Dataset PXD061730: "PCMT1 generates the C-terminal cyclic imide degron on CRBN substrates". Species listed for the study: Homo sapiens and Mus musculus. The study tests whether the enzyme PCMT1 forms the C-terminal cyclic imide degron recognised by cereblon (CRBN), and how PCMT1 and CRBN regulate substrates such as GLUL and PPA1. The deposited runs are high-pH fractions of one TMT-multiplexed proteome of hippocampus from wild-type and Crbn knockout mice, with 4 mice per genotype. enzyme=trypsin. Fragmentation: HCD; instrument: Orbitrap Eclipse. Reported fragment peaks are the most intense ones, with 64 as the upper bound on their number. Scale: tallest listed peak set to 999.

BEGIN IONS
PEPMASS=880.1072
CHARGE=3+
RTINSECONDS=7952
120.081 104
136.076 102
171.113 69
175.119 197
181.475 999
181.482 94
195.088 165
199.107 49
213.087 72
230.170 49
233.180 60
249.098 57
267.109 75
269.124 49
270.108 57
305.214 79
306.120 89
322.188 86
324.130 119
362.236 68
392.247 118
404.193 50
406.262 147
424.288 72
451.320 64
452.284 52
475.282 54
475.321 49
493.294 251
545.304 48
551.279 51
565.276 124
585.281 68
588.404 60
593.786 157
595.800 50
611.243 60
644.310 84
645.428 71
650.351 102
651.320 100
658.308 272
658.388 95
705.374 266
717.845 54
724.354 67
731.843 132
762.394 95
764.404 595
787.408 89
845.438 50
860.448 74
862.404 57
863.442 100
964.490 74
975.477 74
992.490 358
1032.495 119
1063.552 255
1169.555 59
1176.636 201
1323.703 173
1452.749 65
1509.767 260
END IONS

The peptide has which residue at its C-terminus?
That is arginine (R).

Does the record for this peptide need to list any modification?
Yes, it is modified: a TMTpro tag on the N-terminus.

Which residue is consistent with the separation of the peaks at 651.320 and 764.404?
The gap amounts to 113.084; the matching residue is leucine or isoleucine (L/I) at residue mass 113.084.

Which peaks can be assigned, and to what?
y1: 175.119
y2: 322.188
y6: 651.320
y7: 764.404
y10: 1063.552
y11: 1176.636
y12: 1323.703
y13: 1452.749
y14: 1509.767
b1: 392.247
b2: 493.294
b4: 705.374
b5: 762.394
b6: 863.442
b7: 992.490
b8++: 565.276
b9++: 593.786
b10++: 658.308
b11++: 731.843
y8-NH3: 862.404
b2-H2O: 475.282
b6-H2O: 845.438
a7: 964.490
int(LG): 171.113
int(HG): 195.088
int(TP): 199.107
int(PD): 213.087
int(EH-H2O): 249.098
int(EH): 267.109
int(PDG): 270.108
int(EHG-H2O): 306.120
int(EHG): 324.130
imm(F): 120.081
tag ion: 305.214

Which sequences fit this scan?
* [TMTpro]-STPDGTEHGEFLALDLGGTNFR: 99%

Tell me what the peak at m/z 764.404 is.
The ion y7 accounts for m/z 764.404: the last 7 residues (LGGTNFR), charge 1+.

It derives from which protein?
Hexokinase-2 (HK2, P52789, Homo sapiens), residues 70 to 91; number of other genes with the same peptide: 1.

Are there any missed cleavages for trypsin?
No.

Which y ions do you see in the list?
y1, y2, y6, y7, y10, y11, y12, y13 and y14.